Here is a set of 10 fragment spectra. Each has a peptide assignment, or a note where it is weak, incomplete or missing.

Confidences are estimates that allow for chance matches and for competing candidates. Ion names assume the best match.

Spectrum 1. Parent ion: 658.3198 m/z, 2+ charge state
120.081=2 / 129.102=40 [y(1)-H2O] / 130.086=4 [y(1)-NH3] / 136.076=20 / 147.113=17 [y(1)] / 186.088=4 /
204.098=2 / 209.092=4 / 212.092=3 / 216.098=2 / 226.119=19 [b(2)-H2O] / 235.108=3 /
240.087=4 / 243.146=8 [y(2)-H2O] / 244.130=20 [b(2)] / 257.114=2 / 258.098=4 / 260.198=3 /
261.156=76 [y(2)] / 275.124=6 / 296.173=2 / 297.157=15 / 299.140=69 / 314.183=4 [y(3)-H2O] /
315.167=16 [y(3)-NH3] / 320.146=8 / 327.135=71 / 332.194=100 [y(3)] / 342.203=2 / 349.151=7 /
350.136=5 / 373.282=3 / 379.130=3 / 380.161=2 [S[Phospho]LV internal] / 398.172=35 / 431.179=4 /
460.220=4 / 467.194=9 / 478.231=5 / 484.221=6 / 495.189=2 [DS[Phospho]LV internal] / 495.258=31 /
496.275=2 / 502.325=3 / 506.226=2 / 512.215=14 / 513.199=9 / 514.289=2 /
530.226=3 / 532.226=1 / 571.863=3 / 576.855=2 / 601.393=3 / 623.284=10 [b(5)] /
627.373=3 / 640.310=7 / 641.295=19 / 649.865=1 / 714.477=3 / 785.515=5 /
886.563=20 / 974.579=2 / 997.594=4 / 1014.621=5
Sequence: KDS[Phospho]LVITM[Oxidation]ANK 95%

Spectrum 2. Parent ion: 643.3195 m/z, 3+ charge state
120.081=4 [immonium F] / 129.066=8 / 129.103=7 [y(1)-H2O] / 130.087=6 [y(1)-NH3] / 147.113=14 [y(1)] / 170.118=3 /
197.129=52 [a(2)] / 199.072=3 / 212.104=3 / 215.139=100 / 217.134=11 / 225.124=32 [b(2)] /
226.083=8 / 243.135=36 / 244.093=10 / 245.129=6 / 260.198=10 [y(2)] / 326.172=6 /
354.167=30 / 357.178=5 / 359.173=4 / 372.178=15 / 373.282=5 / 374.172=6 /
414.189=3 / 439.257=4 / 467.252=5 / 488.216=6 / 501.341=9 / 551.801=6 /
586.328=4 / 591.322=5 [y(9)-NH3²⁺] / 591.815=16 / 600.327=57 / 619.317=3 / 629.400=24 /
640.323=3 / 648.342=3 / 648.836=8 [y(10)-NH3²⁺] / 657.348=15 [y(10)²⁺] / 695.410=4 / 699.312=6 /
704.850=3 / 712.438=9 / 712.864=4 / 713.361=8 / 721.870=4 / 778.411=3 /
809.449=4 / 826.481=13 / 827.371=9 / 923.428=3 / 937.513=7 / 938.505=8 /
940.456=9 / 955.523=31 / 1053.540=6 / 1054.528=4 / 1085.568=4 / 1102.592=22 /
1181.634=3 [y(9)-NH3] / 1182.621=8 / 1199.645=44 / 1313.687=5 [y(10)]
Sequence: [Gln->pyro-Glu]-QIFENN[Deamidated]INKILNY[Phospho]LK 35% or [Gln->pyro-Glu]-QIFENNINKILN[Deamidated]Y[Phospho]LK 35% or [Gln->pyro-Glu]-QIFENNIN[Deamidated]KILNY[Phospho]LK 25%

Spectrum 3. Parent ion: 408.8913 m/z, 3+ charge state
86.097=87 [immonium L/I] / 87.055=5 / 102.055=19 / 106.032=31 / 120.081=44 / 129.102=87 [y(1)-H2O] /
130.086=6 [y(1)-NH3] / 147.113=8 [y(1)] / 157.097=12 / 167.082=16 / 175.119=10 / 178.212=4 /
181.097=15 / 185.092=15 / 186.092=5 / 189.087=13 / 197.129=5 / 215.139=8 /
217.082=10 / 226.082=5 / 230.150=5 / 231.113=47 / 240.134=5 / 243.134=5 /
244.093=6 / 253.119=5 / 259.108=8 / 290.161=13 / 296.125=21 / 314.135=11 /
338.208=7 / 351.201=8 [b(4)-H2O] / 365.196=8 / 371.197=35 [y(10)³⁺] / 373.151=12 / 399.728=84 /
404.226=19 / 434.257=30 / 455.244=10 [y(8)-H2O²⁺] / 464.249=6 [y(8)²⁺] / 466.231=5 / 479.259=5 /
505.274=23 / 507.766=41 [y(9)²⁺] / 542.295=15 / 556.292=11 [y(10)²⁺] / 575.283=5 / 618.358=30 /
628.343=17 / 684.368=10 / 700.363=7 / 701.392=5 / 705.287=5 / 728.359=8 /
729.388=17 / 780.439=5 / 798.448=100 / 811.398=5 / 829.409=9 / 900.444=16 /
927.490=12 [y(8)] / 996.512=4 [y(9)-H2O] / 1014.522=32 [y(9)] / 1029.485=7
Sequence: IPSAT[Phospho]SSKIIK 70% or IPSATS[Phospho]SKIIK 15% or IPSATSS[Phospho]KIIK 5%

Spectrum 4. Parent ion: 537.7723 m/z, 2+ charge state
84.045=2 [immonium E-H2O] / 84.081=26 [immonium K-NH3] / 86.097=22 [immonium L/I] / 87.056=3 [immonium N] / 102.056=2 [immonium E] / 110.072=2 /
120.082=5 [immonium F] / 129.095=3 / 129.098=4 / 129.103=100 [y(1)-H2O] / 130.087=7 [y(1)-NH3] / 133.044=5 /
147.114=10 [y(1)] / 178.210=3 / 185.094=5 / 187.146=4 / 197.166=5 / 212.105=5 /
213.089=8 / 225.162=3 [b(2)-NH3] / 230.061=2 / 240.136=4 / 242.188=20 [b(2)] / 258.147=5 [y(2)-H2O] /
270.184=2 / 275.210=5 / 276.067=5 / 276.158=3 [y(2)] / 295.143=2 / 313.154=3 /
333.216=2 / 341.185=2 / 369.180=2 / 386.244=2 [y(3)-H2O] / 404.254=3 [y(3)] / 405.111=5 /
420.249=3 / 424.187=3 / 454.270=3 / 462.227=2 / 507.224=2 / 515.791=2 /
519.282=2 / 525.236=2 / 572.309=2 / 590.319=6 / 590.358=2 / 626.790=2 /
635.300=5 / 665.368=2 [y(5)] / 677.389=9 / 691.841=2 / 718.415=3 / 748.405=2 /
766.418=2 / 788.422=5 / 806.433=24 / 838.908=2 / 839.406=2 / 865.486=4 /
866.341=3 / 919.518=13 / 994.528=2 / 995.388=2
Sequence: KIS[Phospho]FNKEK as its M+1 isotope 98%

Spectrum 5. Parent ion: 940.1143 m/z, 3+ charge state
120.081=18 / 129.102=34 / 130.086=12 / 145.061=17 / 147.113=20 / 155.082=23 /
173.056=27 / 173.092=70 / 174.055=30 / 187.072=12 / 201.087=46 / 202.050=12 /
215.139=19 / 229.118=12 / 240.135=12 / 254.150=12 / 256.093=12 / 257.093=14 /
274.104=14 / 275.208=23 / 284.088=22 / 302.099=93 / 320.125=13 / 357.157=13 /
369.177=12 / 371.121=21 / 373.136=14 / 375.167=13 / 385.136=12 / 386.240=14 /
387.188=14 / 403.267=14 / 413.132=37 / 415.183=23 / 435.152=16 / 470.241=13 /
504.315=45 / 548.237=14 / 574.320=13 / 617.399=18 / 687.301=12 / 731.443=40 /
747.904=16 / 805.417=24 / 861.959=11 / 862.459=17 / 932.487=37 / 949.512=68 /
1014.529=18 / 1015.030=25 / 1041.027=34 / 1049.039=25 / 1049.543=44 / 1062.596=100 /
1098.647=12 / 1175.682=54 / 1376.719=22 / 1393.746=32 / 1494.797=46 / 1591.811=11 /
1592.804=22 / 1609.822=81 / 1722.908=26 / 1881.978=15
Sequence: no peptide assigned

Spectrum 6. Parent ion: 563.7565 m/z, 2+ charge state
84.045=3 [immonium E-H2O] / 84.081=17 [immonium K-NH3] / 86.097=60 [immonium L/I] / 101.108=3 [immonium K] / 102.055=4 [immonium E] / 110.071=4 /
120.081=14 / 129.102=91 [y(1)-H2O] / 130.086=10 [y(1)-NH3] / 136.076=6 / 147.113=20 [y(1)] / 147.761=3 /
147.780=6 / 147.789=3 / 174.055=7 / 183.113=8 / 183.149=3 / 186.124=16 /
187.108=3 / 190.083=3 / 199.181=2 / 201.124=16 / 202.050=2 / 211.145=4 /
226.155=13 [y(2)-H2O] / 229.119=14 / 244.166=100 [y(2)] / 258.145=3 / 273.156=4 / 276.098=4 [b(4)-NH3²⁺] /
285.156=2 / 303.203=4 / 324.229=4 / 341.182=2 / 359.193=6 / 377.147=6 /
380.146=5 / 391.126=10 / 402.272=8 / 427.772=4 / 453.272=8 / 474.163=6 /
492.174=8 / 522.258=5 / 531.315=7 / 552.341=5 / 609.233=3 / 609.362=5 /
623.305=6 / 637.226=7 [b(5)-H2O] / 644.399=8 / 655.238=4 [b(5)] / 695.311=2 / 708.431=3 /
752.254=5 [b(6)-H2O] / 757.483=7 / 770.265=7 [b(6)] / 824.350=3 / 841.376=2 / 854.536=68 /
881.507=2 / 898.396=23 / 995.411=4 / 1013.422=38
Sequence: [Acetyl]-EKT[Phospho]SSDLPK 90% or [Acetyl]-EKTS[Phospho]SDLPK 5%

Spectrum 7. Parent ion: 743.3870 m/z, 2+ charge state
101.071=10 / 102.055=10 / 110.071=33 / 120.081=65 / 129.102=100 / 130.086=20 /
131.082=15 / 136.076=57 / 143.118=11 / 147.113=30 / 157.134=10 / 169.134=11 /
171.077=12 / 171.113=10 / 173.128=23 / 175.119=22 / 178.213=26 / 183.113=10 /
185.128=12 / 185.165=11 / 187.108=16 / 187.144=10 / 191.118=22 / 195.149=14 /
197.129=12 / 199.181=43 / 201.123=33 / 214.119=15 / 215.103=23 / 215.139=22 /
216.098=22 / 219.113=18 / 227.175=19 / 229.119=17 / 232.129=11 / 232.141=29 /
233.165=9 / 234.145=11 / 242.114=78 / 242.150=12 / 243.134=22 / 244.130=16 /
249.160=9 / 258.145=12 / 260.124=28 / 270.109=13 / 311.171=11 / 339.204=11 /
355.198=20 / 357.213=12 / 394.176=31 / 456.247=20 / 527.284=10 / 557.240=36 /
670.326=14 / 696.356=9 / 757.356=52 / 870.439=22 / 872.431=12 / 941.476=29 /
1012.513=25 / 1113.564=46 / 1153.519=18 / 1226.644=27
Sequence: unassigned

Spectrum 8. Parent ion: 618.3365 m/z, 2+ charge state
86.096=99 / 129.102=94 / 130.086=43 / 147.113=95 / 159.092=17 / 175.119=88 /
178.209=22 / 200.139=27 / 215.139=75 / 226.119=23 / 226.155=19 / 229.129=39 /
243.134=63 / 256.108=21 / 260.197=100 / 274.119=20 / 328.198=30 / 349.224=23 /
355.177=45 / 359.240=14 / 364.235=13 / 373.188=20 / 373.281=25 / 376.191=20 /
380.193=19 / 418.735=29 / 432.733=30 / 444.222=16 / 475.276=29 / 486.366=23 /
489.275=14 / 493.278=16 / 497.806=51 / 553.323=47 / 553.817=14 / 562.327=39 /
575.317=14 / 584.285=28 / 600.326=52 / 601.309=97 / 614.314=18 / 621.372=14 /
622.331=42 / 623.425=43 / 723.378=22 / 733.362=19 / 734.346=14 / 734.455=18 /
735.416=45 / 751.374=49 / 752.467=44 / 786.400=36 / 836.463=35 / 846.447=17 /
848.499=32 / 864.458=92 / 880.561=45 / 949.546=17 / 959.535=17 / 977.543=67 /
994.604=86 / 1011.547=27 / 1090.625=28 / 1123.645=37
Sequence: no peptide assigned

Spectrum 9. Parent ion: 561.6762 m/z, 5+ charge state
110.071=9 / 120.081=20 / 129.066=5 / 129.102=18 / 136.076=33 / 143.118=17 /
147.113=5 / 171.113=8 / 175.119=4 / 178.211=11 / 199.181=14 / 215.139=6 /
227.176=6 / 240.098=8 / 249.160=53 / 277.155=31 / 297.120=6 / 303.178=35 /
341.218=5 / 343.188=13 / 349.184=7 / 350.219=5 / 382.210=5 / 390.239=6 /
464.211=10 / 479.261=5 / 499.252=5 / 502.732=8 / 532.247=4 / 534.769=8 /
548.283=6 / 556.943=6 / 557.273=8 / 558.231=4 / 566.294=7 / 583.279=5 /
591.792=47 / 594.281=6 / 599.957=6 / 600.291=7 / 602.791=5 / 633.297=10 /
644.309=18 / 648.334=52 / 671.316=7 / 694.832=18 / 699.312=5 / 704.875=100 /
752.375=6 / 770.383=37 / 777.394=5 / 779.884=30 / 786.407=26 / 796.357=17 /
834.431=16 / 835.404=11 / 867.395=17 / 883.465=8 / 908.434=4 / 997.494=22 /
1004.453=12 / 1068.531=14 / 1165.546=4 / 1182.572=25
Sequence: unknown

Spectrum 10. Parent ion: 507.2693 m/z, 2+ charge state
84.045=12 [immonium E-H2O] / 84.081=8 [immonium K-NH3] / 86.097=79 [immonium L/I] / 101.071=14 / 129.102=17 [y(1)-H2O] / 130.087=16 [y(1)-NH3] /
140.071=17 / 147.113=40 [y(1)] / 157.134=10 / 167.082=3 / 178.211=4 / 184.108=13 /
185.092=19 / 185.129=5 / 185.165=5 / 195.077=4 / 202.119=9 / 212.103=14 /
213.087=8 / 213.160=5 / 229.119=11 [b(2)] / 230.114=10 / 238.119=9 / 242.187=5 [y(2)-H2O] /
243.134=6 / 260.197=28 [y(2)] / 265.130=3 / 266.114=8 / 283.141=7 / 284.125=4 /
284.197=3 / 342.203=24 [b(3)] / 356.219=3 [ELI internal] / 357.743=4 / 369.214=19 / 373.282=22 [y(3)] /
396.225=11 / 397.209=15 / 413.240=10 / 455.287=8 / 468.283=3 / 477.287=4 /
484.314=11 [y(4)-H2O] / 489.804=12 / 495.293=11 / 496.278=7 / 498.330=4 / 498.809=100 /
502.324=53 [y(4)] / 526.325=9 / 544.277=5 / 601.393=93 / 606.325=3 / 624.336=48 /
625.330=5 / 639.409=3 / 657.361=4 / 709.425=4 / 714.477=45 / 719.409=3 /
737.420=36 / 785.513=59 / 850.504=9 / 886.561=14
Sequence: LN[Deamidated]LS[Phospho]ELIK as its M+3 isotope 99%

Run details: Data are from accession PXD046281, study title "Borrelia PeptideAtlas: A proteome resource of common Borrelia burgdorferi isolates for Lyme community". The sample material stems from Borreliella burgdorferi. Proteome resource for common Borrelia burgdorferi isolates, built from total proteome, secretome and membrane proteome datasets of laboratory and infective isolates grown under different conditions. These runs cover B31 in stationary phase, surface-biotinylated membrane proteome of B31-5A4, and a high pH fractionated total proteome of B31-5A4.